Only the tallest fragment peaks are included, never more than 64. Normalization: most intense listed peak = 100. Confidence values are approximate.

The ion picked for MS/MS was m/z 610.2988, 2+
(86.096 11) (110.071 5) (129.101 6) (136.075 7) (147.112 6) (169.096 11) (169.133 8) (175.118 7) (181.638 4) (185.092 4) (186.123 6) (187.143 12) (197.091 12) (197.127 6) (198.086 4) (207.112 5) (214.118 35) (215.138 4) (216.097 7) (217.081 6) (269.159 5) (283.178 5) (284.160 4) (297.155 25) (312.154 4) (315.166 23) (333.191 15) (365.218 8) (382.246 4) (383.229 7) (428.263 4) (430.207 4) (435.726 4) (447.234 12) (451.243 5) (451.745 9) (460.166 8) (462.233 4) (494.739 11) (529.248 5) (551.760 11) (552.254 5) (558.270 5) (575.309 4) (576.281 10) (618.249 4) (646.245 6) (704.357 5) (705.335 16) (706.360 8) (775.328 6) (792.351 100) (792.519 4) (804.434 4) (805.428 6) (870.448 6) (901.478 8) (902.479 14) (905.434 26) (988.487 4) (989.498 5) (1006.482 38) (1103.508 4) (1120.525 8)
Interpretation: VNTISEENWK
Confidence: 0.99
Modifications: none
Calculated mass: 1218.5881 Da
Error: -4.1 ppm
Share of listed intensity explained: 66%
Backbone bonds with an ion: 8 of 9
Precursor neutral mass: 1218.583 Da
Residues whose order the peaks leave open: S5-E6
Peak labels: 86.096 (imm(L/I)), 129.101 (y1-H2O), 147.112 (y1), 186.123 (a2), 187.143 (internal TI-CO), 197.091 (b2-NH3), 197.127 (internal TI-H2O), 198.086 (internal NT-H2O), 214.118 (b2), 215.138 (internal TI), 216.097 (internal NT), 217.081 (internal SE), 297.155 (b3-H2O), 315.166 (b3), 333.191 (y2), 430.207 (y3-NH3), 447.234 (y3), 460.166 (internal SEEN), 494.739 (y8-H2O(2+)), 551.760 (y9-H2O(2+)), 552.254 (y9-NH3(2+)), 558.270 (y4-H2O), 576.281 (y4), 775.328 (y6-NH3), 792.351 (y6), 905.434 (y7), 1006.482 (y8), 1120.525 (y9)

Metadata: This sample is of Arabidopsis thaliana origin. The sample: genotype: DCS2 overexpression (YFP tag); treatment: immunoprecipitation bait DCS2 (YFP tag). Digestion of the proteins employed trypsin. Fragmentation: HCD; instrument: Orbitrap Fusion.